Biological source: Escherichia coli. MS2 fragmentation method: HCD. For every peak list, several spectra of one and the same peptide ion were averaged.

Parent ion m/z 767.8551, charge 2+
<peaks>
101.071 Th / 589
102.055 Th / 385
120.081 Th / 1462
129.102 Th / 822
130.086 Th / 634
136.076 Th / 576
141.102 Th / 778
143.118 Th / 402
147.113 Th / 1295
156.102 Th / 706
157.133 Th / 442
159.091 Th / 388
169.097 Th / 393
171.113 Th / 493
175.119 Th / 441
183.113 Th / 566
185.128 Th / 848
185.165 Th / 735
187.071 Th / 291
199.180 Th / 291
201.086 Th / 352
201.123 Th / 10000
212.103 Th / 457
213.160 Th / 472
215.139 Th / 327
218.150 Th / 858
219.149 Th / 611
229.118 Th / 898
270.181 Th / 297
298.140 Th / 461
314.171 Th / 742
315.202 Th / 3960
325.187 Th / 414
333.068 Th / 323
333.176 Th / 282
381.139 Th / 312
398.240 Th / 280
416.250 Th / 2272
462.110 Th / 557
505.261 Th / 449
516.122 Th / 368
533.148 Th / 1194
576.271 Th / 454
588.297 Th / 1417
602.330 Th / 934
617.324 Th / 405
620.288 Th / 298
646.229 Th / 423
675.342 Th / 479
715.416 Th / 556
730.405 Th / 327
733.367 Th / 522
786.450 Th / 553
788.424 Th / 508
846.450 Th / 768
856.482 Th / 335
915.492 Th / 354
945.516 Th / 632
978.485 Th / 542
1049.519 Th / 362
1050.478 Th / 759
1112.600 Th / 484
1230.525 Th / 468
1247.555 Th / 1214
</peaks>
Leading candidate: DICQC[Carbamidomethyl]EALWTPAK, very strong, 99%
Mods: carbamidomethylation on C5
Share of listed intensity explained: 55%
Cleavages seen: 9 of 12
From protein: GMP synthase [glutamine-hydrolyzing] (guaA, P04079)
Taxon: Escherichia coli
Order not shown by the fragments: D1-I2, C3-C5
Matched peaks:
  101.07 Imm-Q
  102.06 Imm-E
  129.10 y1-18
  130.09 y1-17
  141.10 PA-28 internal
  147.11 y1
  157.13 AL-28 internal
  159.09 Imm-W
  169.10 PA internal
  185.13 AL internal
  201.09 EA internal
  201.12 a2
  218.15 y2
  229.12 b2
  314.17 EAL internal
  315.20 y3
  398.24 y4-18
  416.25 y4
  602.33 y5
  715.42 y6
  786.45 y7
  915.49 y8